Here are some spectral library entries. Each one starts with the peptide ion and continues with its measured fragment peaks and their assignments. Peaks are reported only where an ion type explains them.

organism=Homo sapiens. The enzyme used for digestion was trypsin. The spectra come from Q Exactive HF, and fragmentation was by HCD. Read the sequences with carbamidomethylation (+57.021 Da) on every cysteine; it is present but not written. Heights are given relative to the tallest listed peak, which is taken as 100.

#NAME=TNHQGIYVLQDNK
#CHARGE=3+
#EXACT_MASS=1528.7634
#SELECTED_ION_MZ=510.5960
                   Peak                     M/Z    Relative intensity %                     ion
                      1                 879.459                       7                      y7
                      2                 814.378                      13                      b7
                      3                 716.389                      12                      y6
                      4                 651.318                      14                      b6
                      5                 617.326                      91                      y5
                      6                 599.318                      16                  y5-H2O
                      7                 538.241                      10                      b5
                      8                 504.241                      12                      y4
                      9                 487.220                       7                  y4-NH3
                     10                 436.231                      12           internal HQGI
                     11                 376.184                      10                      y3
                     12                 261.157                      13                      y2
                     13                 244.129                       7                  y2-NH3
                     14                 147.113                      21                      y1
                     15                 136.076                     100              Y immonium
                     16                 131.081                       7                  y2(2+)
                     17                 130.086                      13                  y1-NH3
                     18                 129.102                      55                  y1-H2O
                     19                 110.072                      18              H immonium
                     20                 101.071                      16              Q immonium
$$$$
Est. probability: 99%

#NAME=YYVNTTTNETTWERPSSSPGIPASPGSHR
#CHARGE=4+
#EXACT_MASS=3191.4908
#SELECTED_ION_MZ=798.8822
                   Peak                     M/Z    Relative intensity %                     ion
                      1                1277.092                       2                 b23(2+)
                      2                1175.566                       4                 y22(2+)
                      3                1136.512                       3                 b20(2+)
                      4                1118.524                       4                 y21(2+)
                      5                1086.481                       4                      b9
                      6                1075.559                       3                     y11
                      7                1054.014                       5                 y20(2+)
                      8                1003.485                       4                 y19(2+)
                      9                 952.969                       5                 y18(2+)
                     10                 808.406                     100                      y8
                     11                 725.320                       3                  b6-NH3
                     12                 724.330                       3                  b6-H2O
                     13                 711.353                      19                      y7
                     14                 669.329                       3                 y19(3+)
                     15                 640.317                      28                      y6
                     16                 553.285                      39                      y5
                     17                 540.250                       4                      b4
                     18                 456.232                       4                      y4
                     19                 426.204                       6                      b3
                     20                 404.707                      68                  y8(2+)
                     21                 395.702                       7              y8-H2O(2+)
                     22                 327.134                      35                      b2
                     23                 320.660                       8                  y6(2+)
                     24                 315.165                       3            internal VNT
                     25                 311.656                       9              y6-H2O(2+)
                     26                 299.139                      40                      a2
                     27                 297.156                       2        internal VNT-H2O
                     28                 277.145                       9                  y5(2+)
                     29                 268.167                       3            internal PGI
                     30                 256.129                      20            internal PAS
                     31                 244.093                       3             internal NE
                     32                 216.098                       7             internal NT
                     33                 214.118                       5             internal VN
                     34                 185.092                       4             internal PS
                     35                 175.119                       9                      y1
                     36                 169.097                      23             internal PA
                     37                 159.092                       3              W immonium
                     38                 157.097                       3          internal PS-CO
                     39                 155.082                       6             internal PG
                     40                 141.102                      16          internal PA-CO
                     41                 136.076                      28              Y immonium
$$$$
Est. probability: 99%

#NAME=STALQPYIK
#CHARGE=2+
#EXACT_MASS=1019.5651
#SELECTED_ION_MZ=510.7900
                   Peak                     M/Z    Relative intensity %                     ion
                      1                 832.487                      14                      y7
                      2                 580.312                      14                  b6-H2O
                      3                 520.314                      32                      y4
                      4                 501.268                      15                      b5
                      5                 260.197                      14                      y2
                      6                 242.113                      20                  b3-H2O
                      7                 189.087                      10                      b2
                      8                 171.077                      17                  b2-H2O
                      9                 161.092                      17                      a2
                     10                 147.113                      72                      y1
                     11                 136.076                     100              Y immonium
                     12                 130.086                      51                  y1-NH3
                     13                 129.102                      64                  y1-H2O
                     14                 101.071                      23              Q immonium
$$$$
Est. probability: 99%